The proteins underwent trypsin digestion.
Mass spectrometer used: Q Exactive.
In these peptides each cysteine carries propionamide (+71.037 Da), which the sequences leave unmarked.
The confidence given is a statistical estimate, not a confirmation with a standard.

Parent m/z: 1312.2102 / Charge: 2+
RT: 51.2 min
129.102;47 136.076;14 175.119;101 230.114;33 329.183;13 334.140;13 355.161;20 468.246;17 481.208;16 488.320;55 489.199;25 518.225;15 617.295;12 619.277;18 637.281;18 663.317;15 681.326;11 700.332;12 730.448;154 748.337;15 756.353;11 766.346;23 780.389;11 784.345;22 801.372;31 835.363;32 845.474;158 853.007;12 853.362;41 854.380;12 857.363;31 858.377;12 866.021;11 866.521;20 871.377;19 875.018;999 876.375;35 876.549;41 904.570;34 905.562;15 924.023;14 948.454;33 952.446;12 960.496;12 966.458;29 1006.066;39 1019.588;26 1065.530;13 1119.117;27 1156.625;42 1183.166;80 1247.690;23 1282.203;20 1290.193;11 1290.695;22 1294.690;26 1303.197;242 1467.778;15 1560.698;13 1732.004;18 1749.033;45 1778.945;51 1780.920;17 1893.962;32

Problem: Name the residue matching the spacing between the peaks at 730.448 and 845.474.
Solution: Spacing 115.026 -> aspartate (D), residue mass 115.027.

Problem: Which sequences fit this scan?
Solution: EEKPEFDPILLRPVDDLELTVR
Confidence: 99%

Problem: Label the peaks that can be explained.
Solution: 175.119 -> y1+ | 488.320 -> y4+ | 730.448 -> y6+ | 845.474 -> y7+ | 960.496 -> y8+ | 1156.625 -> y10+ | 1749.033 -> y15+ | 875.018 -> y15++ | 1006.066 -> y17++ | 1119.117 -> y19++ | 1183.166 -> y20++ | 1247.690 -> y21++ | 1467.778 -> b12+ | 1778.945 -> b15+ | 1893.962 -> b16+ | 1732.004 -> y15-NH3+ | 866.021 -> y15-H2O++ | 924.023 -> y16-NH3++ | 857.363 -> b7-H2O+ | 1303.197 -> p-H2O++ | 489.199 -> int PEFD | 866.521 -> y15-H2O++ 13C

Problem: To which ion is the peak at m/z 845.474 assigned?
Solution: The peak at m/z 845.474 is y7+: the last 7 residues (DLELTVR), charge 1+.

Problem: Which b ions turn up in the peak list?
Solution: b12, b15 and b16.